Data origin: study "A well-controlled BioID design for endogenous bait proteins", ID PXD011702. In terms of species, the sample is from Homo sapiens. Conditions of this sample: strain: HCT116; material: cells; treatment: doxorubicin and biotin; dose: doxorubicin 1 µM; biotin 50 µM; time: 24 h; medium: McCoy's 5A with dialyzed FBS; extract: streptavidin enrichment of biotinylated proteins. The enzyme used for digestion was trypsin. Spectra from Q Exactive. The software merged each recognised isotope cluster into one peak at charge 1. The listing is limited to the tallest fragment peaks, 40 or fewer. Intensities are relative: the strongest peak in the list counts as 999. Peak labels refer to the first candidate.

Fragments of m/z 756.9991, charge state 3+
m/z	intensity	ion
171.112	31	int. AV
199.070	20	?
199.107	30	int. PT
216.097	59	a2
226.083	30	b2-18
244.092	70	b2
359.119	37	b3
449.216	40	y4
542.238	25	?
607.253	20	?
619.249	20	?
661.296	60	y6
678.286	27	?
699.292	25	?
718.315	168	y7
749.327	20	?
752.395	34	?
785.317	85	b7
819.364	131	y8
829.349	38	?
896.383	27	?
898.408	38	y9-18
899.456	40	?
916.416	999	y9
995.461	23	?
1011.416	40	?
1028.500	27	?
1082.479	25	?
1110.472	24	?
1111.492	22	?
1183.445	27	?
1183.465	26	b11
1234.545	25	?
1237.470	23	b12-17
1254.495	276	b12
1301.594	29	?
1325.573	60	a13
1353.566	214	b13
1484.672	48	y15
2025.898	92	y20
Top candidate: NEDFAAHPGEDAVPTGPDCQAK - good, 90%
Calculated mass: 2267.9753 Da | Intensity explained: 82% | Bond coverage: 10 of 21 | Species: Homo sapiens | Precursor neutral mass: 2267.975 Da | Order not shown by the fragments: N1-E2, F4-H7, P8-D11, P17-D18, C19-K22